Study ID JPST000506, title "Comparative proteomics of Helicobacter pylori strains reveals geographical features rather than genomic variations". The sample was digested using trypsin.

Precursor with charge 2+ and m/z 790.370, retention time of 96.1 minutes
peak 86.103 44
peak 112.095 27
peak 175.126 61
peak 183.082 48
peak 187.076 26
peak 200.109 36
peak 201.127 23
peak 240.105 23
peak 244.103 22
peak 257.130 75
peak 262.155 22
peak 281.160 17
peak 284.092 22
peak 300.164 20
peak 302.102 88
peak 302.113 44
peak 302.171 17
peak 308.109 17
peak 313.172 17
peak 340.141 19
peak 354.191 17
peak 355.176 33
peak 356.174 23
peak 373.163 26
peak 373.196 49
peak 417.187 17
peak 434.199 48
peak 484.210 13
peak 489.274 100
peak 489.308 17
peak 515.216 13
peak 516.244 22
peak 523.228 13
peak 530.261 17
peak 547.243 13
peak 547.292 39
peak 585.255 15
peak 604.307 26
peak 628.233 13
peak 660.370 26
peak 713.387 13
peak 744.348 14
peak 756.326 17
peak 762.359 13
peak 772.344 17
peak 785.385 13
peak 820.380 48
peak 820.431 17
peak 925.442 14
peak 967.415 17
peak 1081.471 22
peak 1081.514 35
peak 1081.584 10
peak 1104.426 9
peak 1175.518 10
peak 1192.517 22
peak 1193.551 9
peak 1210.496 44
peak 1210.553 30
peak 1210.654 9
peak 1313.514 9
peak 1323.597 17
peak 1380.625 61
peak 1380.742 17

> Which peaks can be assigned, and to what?
y4 434.199, y5 547.292, y6 660.370, y7 820.380, y9 1081.514, y10 1210.553, y11 1323.597, y12 1380.625, b2 200.109, b3 257.130, y4-NH3 417.187, y5-NH3 530.261, y10-H2O 1192.517, y10-NH3 1193.551, b2-NH3 183.082, b3-NH3 240.105

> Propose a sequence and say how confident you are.
AQGIENFC[Carbamidomethyl]ILSGDR [very high]

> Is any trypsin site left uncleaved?
No missed cleavages.